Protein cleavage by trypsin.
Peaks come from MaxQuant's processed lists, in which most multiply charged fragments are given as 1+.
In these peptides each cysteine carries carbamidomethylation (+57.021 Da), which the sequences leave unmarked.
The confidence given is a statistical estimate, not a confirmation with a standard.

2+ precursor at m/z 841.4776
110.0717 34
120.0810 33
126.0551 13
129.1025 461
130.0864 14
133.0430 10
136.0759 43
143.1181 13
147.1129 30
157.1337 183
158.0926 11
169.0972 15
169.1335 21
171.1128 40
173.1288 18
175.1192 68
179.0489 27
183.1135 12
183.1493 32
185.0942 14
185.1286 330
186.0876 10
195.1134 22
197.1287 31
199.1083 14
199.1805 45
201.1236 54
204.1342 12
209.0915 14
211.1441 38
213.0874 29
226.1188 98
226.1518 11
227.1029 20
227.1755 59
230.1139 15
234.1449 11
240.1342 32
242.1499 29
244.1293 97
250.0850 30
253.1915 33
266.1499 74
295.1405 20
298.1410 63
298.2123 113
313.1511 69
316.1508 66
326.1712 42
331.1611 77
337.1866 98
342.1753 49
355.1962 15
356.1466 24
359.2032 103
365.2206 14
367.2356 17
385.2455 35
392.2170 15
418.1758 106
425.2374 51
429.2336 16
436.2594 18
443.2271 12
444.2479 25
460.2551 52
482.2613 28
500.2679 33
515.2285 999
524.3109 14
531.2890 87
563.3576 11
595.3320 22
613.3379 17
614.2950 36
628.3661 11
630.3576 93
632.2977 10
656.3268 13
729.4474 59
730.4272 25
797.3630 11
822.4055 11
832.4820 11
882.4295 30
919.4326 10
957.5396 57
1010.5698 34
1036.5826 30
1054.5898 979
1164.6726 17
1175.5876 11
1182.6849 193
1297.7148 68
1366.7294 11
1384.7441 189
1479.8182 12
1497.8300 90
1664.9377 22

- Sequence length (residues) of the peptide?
  Its length is 16 residues.

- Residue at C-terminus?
  R, that is, arginine.

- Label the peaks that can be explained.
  {"143.1181": "internal VA-CO", "157.1337": "a2", "158.0926": "y1-NH3", "171.1128": "internal VA", "173.1288": "internal LS-CO", "175.1192": "y1", "183.1135": "internal LS-H2O", "185.0942": "internal PS", "185.1286": "b2", "199.1083": "internal TP", "199.1805": "internal LL-CO", "201.1236": "internal LS", "213.0874": "internal PD", "227.1755": "internal LL", "244.1293": "internal DK", "298.1410": "internal LSD-H2O", "298.2123": "b3", "313.1511": "internal SDK-H2O", "316.1508": "internal LSD", "326.1712": "internal PDI", "331.1611": "internal SDK", "342.1753": "y3-NH3", "359.2032": "y3", "367.2356": "b4-H2O", "385.2455": "b4", "425.2374": "internal PDIV", "429.2336": "internal LLSD", "443.2271": "y4-NH3", "444.2479": "internal LSDK", "460.2551": "y4", "482.2613": "b5-H2O", "500.2679": "b5", "524.3109": "internal PDIVV", "531.2890": "y5", "628.3661": "b6", "630.3576": "y6", "957.5396": "y9", "1036.5826": "y10-H2O", "1054.5898": "y10", "1164.6726": "y11-H2O", "1182.6849": "y11", "1297.7148": "y12", "1366.7294": "y13-H2O", "1384.7441": "y13", "1479.8182": "y14-H2O", "1497.8300": "y14"}

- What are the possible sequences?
  ALLSDKPDIVVATPSR [99%]

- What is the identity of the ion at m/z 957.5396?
  Identity of m/z 957.5396: y9 - the last 9 residues (DIVVATPSR), charge 1+.

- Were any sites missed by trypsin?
  None.

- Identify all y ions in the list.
  y1, y3, y4, y5, y6, y9, y10, y11, y12, y13 and y14.